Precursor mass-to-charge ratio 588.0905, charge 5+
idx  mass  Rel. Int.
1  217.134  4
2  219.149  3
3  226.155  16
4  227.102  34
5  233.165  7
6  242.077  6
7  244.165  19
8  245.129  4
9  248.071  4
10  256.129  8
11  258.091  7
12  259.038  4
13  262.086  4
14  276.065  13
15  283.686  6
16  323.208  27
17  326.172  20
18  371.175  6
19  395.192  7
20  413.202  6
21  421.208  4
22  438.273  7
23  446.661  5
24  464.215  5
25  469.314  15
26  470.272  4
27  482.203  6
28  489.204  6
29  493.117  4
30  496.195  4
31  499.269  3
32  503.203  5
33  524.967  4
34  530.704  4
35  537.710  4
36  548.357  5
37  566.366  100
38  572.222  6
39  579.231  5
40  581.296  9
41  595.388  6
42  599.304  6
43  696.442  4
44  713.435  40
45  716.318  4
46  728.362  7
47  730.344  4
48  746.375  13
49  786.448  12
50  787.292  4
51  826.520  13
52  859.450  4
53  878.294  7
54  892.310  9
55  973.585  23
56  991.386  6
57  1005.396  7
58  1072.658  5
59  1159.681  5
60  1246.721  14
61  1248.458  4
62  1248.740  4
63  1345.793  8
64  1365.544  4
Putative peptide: DC[Carbamidomethyl]GC[Carbamidomethyl]KPC[Propionamide]IC[Carbamidomethyl]TVPEVSSVFIFPPKPK (prob. 0.75); alternatively another sequence or form (prob. 0.25)
What each peak is: int FP-CO (217.13); y(2)-H2O (226.16); int PE (227.10); y(2) (244.17); int FP (245.13); a(2) (248.07); int C[Carbamidomethyl]T (262.09); b(2) (276.07); y(5) 2+ (283.69); int PPK (323.21); int VPE (326.17); int PEVS (413.20); int SSVF (421.21); b(7) 2+ (446.66); y(4) (469.31); b(4) (493.12); b(8) 2+ (503.20); y(5) (566.37); int PEVSSV (599.30); y(6) (713.44); y(14) 2+ (786.45); y(7) (826.52); b(7) (892.31); y(8) (973.59); b(8) (1005.40); y(9) (1072.66); y(10) (1159.68); y(11) (1246.72); b(10)-H2O (1248.46); y(12) (1345.79); b(11) (1365.54)

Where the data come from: The biological source of the sample is Homo sapiens. Sample details: strain: HEK293T; material: cells; treatment: paclitaxel (mitotic arrest); time: mitosis; medium: DMEM with 10% fetal bovine serum; extract: anti-FLAG immunoprecipitation, in-gel digest. The protease used was trypsin. Fragmentation by HCD; spectra measured on Q Exactive HF.